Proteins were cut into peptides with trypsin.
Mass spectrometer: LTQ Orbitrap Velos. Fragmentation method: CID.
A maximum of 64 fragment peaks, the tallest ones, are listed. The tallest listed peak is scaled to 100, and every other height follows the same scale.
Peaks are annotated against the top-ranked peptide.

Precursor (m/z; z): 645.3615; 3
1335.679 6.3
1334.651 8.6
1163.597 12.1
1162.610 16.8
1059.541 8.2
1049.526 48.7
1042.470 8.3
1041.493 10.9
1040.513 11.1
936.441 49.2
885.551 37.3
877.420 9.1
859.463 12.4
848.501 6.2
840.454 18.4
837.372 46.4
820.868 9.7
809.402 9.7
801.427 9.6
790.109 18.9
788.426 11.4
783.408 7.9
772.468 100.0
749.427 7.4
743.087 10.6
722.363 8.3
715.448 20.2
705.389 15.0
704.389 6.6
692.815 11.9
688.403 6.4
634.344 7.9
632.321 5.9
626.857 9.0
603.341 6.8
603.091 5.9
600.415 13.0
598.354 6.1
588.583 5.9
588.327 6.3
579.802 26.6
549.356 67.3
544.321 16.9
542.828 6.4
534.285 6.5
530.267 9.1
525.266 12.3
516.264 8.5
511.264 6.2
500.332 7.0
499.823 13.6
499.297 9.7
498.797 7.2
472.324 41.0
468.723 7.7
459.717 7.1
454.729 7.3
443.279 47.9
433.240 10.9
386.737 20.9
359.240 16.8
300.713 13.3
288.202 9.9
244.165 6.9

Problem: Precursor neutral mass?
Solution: 1933.063 Da; that is (m/z − 1.00728) times 3.

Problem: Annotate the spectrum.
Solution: [(288.202, "y2 +LR"), (359.240, "y3 +A"), (472.324, "y4 +L"), (600.415, "y5 +K"), (300.713, "y5++"), (715.448, "y6 +D"), (772.468, "y7 +G"), (386.737, "y7++"), (885.551, "y8 +I"), (443.279, "y8++"), (499.823, "y9++ +L"), (549.356, "y10++ +V"), (688.403, "y12++ +YD"), (837.372, "b7"), (936.441, "b8 +V"), (468.723, "b8++"), (1049.526, "b9 +L"), (525.266, "b9++"), (1162.610, "b10 +I"), (1334.651, "b12 +GD"), (788.426, "b14++ +KL"), (598.354, "y11-NH3++"), (459.717, "b8-H2O++"), (516.264, "b9-H2O++")]

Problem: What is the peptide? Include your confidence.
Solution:
#1 SISRDYDVLIGDKLALR, high, 99%